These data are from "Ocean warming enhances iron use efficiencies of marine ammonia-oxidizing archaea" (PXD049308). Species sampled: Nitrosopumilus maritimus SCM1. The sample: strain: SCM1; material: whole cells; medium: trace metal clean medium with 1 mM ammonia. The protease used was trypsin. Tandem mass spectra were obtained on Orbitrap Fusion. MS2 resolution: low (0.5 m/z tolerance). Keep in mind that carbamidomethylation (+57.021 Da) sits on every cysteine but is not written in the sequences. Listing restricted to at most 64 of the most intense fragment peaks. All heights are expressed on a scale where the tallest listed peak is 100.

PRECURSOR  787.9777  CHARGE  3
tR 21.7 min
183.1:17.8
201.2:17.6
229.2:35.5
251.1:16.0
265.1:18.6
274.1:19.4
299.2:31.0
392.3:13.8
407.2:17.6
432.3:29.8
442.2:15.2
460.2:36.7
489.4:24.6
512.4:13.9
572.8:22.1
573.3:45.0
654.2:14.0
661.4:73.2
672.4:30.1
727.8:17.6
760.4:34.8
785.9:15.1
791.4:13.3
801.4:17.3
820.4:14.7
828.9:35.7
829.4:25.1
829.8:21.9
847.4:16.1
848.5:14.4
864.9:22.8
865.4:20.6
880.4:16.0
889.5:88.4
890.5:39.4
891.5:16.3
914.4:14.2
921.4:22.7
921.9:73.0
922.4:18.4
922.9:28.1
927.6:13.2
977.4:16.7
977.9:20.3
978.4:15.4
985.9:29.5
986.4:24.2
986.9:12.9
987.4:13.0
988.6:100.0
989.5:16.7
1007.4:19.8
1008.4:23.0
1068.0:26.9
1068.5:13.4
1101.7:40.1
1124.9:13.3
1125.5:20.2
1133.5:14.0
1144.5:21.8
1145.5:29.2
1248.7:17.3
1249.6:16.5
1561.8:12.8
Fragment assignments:
y3 +CPR 432.3
y4^2+ +D 274.1
y7 +GNE 847.4
y8 +C 1007.4
y9 +H 1144.5
y9^2+ 572.8
y10^2+ +Y 654.2
y11^2+ +F 727.8
y13^2+ +SD 828.9
y15^2+ +NA 921.4
y16^2+ +E 985.9
y18^2+ +DY 1124.9
b2 +LD 229.2
b3 +Y 392.3
a2 201.2
a8 880.4
Best match: LDYENASDFYHCGNEDCPR - secure, 98%
Modifications: only the fixed ones; Formula: C98H136N28O37S2; Precursor error: +2.1 ppm; Intensity explained: 21%; Protein: Transcription factor E (tfe, A9A625); Position in protein: 106-124; Protein's organism: Nitrosopumilus maritimus; Observed mass: 2360.911 Da